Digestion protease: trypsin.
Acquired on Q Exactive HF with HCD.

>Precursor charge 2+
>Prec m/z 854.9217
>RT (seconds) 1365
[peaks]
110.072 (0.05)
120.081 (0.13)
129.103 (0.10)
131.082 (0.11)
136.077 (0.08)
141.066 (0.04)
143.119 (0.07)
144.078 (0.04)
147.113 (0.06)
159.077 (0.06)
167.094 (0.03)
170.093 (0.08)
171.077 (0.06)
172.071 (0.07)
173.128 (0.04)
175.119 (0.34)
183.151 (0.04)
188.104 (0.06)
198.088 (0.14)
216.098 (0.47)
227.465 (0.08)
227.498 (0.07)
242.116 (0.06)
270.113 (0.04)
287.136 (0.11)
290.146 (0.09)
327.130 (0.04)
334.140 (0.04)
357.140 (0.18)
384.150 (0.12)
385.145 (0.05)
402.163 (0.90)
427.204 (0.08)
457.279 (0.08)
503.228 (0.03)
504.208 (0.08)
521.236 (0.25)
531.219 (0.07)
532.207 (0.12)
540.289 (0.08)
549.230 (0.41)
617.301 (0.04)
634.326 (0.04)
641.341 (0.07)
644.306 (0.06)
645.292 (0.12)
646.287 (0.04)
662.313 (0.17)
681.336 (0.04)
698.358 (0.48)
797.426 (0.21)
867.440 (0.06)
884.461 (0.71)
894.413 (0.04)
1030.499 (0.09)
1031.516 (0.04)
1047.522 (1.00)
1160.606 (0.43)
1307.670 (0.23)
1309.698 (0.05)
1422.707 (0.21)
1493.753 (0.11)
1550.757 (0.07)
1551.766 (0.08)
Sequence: [+57.0215]-TGADFLYSVGTLHDR [80%]; or other [20%]
Neutral mass: 1707.829 Da
Peaks accounted for: Imm-H (110.072), Imm-F (120.081), a1 (131.082), Imm-Y (136.077), b1 (159.077), y1 (175.119), a2 (188.104), b2-18 (198.088), b2 (216.098), b3 (287.136), y2 (290.146), int(ADF) (334.140), b4-18 (384.150), b4 (402.163), y3 (427.204), a5 (521.236), b5-18 (531.219), y4 (540.289), b5 (549.230), y5 (641.341), b6-18 (644.306), b6 (662.313), y6-17 (681.336), y6 (698.358), y7 (797.426), y8-17 (867.440), y8 (884.461), y9-17 (1030.499), y9 (1047.522), y10 (1160.606), y11 (1307.670), y12 (1422.707), y13 (1493.753), y14 (1550.757), y14 M+1 (1551.766)